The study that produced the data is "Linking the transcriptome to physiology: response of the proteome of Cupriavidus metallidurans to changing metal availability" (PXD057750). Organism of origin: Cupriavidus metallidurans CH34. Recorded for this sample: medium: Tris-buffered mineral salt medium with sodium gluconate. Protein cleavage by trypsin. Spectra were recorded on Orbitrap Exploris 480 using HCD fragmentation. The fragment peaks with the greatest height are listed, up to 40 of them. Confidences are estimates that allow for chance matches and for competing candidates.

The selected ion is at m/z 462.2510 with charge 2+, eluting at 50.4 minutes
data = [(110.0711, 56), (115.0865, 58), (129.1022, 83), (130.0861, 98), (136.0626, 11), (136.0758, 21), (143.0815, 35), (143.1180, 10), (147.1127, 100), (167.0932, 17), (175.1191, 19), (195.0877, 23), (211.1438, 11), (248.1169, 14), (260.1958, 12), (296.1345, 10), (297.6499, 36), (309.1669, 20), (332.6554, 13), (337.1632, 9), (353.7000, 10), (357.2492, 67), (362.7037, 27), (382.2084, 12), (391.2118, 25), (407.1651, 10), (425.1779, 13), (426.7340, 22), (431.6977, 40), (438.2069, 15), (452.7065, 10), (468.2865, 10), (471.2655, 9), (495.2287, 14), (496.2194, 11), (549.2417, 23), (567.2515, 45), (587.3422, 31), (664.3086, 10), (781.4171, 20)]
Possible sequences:
  AAGHTEPLK (99%)
Modifications: none | Chemical formula: C40H66N12O13 | Mass error: +0.2 ppm | Explained intensity: 81% | Bonds covered: 8 of 8 | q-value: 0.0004 | Residues the ladder does not order: none
Interpreted peaks: 110.07 is immonium H; 115.09 is a2; 129.10 is y1-H2O; 130.09 is y1-NH3; 143.08 is b2; 147.11 is y1; 167.09 is internal-GH-CO; 195.09 is internal-GH; 211.14 is internal-PL; 260.20 is y2; 296.13 is internal-GHT; 309.17 is a4; 332.66 is b7²⁺; 337.16 is b4; 353.70 is y6-H2O²⁺; 357.25 is y3; 362.70 is y6²⁺; 382.21 is y7-H2O²⁺; 391.21 is y7²⁺; 425.18 is internal-GHTE; 426.73 is y8²⁺; 438.21 is b5; 468.29 is y4-H2O; 549.24 is b6-H2O; 567.25 is b6; 587.34 is y5; 664.31 is b7; 781.42 is y7